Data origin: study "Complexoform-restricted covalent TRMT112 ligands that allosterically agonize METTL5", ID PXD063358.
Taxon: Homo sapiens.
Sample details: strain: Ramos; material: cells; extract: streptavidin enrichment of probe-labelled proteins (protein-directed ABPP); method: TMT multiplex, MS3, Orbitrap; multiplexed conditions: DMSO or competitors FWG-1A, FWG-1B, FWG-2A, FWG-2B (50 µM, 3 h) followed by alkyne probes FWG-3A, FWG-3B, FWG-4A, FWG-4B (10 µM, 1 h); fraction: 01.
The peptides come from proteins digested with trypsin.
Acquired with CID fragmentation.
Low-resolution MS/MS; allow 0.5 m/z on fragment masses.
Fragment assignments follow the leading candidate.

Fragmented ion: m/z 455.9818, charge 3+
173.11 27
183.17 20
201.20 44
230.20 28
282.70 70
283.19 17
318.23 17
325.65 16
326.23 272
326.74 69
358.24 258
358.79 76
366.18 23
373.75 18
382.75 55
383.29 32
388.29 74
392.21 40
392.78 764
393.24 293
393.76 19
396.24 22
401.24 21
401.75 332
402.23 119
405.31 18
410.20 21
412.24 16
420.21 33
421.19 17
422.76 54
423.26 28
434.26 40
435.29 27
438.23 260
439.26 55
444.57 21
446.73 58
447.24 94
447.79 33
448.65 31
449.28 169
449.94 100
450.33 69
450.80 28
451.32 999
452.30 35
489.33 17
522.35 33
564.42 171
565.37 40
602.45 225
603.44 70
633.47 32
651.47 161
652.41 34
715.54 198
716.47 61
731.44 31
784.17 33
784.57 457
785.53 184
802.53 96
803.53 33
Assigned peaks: y3 2+ = 326.23, b4 2+ = 358.24, y4 2+ = 382.75, b5-H2O 2+ = 392.78, b5 2+ = 401.75, b6-H2O 2+ = 449.28, y1 = 451.32, y1 M+1 = 452.30, b2 = 489.33, y2 = 564.42, y2 M+1 = 565.37, b3 = 602.45, b3 M+1 = 603.44, y3-H2O = 633.47, y3 = 651.47, y3 M+1 = 652.41, b4 = 715.54, b4 M+1 = 716.47, b5-H2O = 784.57, b5-H2O M+1 = 785.53, b5 = 802.53, b5 M+1 = 803.53
Plausible peptides:
1) [TMTpro]-ALLISLK[TMTpro] [0.85]
2) [TMTpro]-ALLLSLK[TMTpro] [0.10]
Elemental formula: C52[13C]14H118N10[15N]4O15
Precursor error: -1.2 ppm
Intensity explained: 68%
Backbone bonds with an ion: 5 of 6
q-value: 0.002
Precursor neutral mass: 1364.924 Da
Order not shown by the fragments: A1-L2